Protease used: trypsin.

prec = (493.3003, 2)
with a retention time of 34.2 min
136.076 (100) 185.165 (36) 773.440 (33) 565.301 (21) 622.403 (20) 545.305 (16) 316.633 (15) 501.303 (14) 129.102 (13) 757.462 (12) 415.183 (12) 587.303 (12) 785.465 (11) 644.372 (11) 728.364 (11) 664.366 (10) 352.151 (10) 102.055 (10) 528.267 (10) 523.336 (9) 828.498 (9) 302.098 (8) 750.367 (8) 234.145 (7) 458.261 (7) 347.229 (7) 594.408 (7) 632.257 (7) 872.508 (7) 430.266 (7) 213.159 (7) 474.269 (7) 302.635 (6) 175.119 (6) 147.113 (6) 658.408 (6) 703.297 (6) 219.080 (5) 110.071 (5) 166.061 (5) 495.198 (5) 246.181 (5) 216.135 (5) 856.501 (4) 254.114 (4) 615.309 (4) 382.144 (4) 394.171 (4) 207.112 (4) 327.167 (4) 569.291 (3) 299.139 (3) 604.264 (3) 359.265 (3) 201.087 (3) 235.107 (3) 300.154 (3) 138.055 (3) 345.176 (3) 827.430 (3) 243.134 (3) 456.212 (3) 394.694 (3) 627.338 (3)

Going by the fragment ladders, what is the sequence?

The precursor has m/z 493.3003 and charge 2+, which gives a neutral mass of 984.586 Da.

y series, read from the C-terminus, beginning at water plus a proton (19.018):
y1 147.113: +128.095 = K
y2 246.181: +99.068 = V
y3 359.265: +113.084 = L/I
y? 658.408: +299.143 = a stretch that the mass alone does not identify
y? 773.440: +115.032 = D
y? 872.508: +99.068 = V
Gap from the last y ion to MH+: 113.09 = L/I

b series, read from the N-terminus, starting from a proton (1.007):
b2 213.159: +212.152 = a gap that may be L/I + V (this step gives no order)
b? 627.338: +414.179 = a stretch that the mass alone does not identify
Spacing between the final b ion and MH+ minus water: 340.24 = a stretch that the mass alone does not identify

Partial sequence: LVD(299.143 Da)LVK. I and L are not distinguished.

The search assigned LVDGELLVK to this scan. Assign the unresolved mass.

GEL accounts for the 299.143 gap (calc. 299.148).
Calculated mass 984.586 Da; observed 984.586 Da.

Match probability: 0.99
Peak labels: 185.165 a(2), 773.440 y(7), 129.102 y(1)-H2O, 102.055 imm(E), 872.508 y(8), 213.159 b(2), 147.113 y(1), 658.408 y(6), 246.181 y(2), 359.265 y(3), 627.338 b(6)